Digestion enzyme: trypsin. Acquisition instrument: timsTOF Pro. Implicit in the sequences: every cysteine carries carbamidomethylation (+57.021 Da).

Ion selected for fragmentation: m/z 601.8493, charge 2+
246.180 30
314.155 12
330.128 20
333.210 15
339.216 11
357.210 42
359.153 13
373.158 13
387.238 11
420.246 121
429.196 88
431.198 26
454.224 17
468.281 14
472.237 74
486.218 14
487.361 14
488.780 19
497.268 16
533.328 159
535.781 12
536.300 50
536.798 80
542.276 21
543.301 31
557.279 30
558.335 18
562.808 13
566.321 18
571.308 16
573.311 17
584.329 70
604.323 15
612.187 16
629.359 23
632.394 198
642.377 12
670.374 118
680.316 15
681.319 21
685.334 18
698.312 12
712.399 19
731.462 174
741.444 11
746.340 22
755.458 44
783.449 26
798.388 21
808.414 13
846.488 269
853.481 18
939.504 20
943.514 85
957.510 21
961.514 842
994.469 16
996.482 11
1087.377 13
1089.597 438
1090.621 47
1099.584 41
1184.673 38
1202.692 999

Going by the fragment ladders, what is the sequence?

The precursor at m/z 601.8493, charge 2+, has a neutral mass of 1201.684 Da.

y series, read from the C-terminus, starting from water plus a proton (19.018):
y2 246.180: +227.162 = perhaps K + V (order unknown)
y3 333.210: +87.030 = S
y4 420.246: +87.036 = S
y5 533.328: +113.082 = L/I
y6 632.394: +99.066 = V
y7 731.462: +99.068 = V
y8 846.488: +115.026 = D
y9 961.514: +115.026 = D
y10 1089.597: +128.083 = K
Last y -> MH+ (whole peptide): 113.09 = L/I

b series, N-terminal residue first, counted from a proton (1.007):
b(n) 357.210: +356.203 = a stretch of undetermined residues
b(n) 472.237: +115.027 = D
b(n) 571.308: +99.071 = V
b(n) 670.374: +99.066 = V
b(n) 783.449: +113.075 = L/I
b(n) 957.510: +174.061 = maybe S + S
Delta mass, final b ion to full peptide (MH+ minus water): 227.17 = perhaps K + V (order unknown)

Sequence with mass gaps: LKDDVVLSS[gap 227.162]. Read L as L or I.

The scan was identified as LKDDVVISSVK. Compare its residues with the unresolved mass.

VK weighs 227.163, for the gap of 227.162.
Peptide mass: 1201.692 Da (calculated).

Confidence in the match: very high
Interpreted peaks:
1202.69 → prec
961.51 → y(9)
1089.60 → y(10)
846.49 → y(8)
632.39 → y(6)
731.46 → y(7)
533.33 → y(5)
420.25 → y(4)
670.37 → b(6)
429.20 → int DDVV
943.51 → y(9)-H2O
536.80 → y(10)-NH3²⁺
472.24 → b(4)
536.30 → y(10)-H2O²⁺
755.46 → a(7)
357.21 → b(3)
246.18 → y(2)
783.45 → b(7)
957.51 → b(9)
939.50 → b(9)-H2O
330.13 → int DDV
454.22 → b(4)-H2O
571.31 → b(5)
333.21 → y(3)
359.15 → int KDD
642.38 → a(6)